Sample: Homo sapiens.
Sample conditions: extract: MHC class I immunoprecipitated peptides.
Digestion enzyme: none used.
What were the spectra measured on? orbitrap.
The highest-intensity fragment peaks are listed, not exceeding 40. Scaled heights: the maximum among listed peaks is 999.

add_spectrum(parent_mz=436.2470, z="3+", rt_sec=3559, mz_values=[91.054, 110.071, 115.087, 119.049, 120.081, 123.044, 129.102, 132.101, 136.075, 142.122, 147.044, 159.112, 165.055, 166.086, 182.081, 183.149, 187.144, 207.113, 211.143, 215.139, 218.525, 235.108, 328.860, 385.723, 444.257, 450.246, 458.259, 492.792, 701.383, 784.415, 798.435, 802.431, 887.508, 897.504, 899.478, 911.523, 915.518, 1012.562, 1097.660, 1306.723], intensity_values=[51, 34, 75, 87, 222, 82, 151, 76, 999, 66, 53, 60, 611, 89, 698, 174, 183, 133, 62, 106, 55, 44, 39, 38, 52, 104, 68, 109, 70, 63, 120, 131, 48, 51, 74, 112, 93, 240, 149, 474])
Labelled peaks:
182.081 → y1
215.139 → b2
458.259 → b4
802.431 → b7
915.518 → b8
1012.562 → b9
784.415 → b7-H2O
897.504 → b8-H2O
187.144 → a2
1306.723 → p
183.149 → int. LP-CO
211.143 → int. LP
136.075 → imm. Y
Putative peptide: LTDKSKELPLY - 99%
Elemental formula: C60H99N13O19
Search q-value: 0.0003
Protein match: Beclin-1 (BECN1, Q14457)
Location: 342-352
Measured neutral mass: 1305.719 Da